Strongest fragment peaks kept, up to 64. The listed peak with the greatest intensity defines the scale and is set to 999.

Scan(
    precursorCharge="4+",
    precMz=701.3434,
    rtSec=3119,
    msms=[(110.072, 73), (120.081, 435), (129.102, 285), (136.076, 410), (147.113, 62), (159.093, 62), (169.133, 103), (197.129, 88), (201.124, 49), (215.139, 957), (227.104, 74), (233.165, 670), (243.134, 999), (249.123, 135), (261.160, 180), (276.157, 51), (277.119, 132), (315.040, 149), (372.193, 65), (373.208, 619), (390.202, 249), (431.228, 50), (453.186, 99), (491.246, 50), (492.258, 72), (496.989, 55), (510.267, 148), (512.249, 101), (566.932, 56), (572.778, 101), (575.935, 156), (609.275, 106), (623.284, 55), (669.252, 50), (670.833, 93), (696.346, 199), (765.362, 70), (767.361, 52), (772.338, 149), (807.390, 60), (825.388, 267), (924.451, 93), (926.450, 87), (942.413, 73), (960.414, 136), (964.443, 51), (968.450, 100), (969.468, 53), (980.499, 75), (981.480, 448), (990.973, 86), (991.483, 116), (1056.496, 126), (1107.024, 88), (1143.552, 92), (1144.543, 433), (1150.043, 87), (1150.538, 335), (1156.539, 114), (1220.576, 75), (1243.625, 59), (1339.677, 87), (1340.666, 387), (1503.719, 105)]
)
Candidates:
* IEFISTMEGYKYPVYGVQ(+0.98)WHPEK: 0.99
PTMs: deamidation on Q18; Formula: C133H188N28O37S; Theoretical neutral mass: 2801.3411 Da; Error: +1.2 ppm; Cleavages seen: 19 of 22; Source protein: Gamma-glutamyl hydrolase (GGH, Q92820); Precursor neutral mass: 2801.344 Da
Explained peaks:
147.113 y1
276.157 y2
373.208 y3
510.267 y4
696.346 y5
825.388 y6
924.451 y7
981.480 y8
491.246 y8++
1144.543 y9
572.778 y9++
1243.625 y10
1340.666 y11
670.833 y11++
1503.719 y12
926.450 y15++
990.973 y16++
1056.496 y17++
1107.024 y18++
1150.538 y19++
767.361 y19+++
243.134 b2
390.202 b3
129.102 y1-H2O
492.258 y4-H2O
807.390 y6-H2O
964.443 y8-NH3
372.193 b3-H2O
215.139 a2
169.133 int PV-CO
197.129 int PV
201.124 int IS
227.104 int PE
233.165 int FI-CO
249.123 int EF-CO
261.160 int FI
277.119 int EF
453.186 int Q(+0.98)WH
512.249 int GYKY
110.072 immonium H
120.081 immonium F
136.076 immonium Y
159.093 immonium W
991.483 y16++ isotope

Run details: Species sampled: Homo sapiens. Enzymatic digestion was performed using trypsin. These are HCD spectra.